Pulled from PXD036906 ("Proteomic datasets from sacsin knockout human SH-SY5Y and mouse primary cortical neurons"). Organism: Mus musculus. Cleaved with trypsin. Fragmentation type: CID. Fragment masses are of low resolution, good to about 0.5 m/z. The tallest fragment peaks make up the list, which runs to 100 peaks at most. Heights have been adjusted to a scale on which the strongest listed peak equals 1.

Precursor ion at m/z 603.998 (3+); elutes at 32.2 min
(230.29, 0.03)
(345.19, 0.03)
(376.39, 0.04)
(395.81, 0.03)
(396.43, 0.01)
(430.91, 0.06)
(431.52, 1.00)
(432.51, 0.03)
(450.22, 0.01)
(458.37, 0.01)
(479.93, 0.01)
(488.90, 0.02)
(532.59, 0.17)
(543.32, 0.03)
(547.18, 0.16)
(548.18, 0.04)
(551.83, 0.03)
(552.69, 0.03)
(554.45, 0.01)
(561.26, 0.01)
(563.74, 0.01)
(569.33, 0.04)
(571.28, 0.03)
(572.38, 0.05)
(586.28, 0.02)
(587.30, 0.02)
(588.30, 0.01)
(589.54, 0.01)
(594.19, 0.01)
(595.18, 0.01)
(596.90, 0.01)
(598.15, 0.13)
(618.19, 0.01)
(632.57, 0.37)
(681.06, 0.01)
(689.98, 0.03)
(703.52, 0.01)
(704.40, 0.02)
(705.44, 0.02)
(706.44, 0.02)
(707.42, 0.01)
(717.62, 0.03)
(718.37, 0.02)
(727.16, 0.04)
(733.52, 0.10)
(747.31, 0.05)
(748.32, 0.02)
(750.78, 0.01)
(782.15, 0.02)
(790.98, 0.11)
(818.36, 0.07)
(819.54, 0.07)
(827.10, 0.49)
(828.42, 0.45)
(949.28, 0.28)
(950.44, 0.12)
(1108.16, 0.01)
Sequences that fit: {"[+229.1629]-DSDAESDAGK[+229.1629]K[+229.1629]": "very strong, 99%"}
Modifications: a TMT 6/10/11-plex tag on the N-terminus, a TMT 6/10/11-plex tag on K10 and a TMT 6/10/11-plex tag on K11; Theoretical neutral mass: 1808.9725 Da; Explained intensity: 57%; Backbone bonds with an ion: 7 of 10; Measured neutral mass: 1808.972 Da; Order not shown by the fragments: A4-E5, S6-D7, G9-K10
Fragment annotation: 376.39: y1; 395.81: y3 2+; 431.52: y4 2+; 532.59: y6 2+; 632.57: y8 2+; 689.98: y9 2+; 345.19: b1; 547.18: b3; 747.31: b5; 949.28: b7; 733.52: y2 or y10 2+; 598.15: precursor-H2O 3+; 548.18: b3 13C; 748.32: b5 13C; 950.44: b7 13C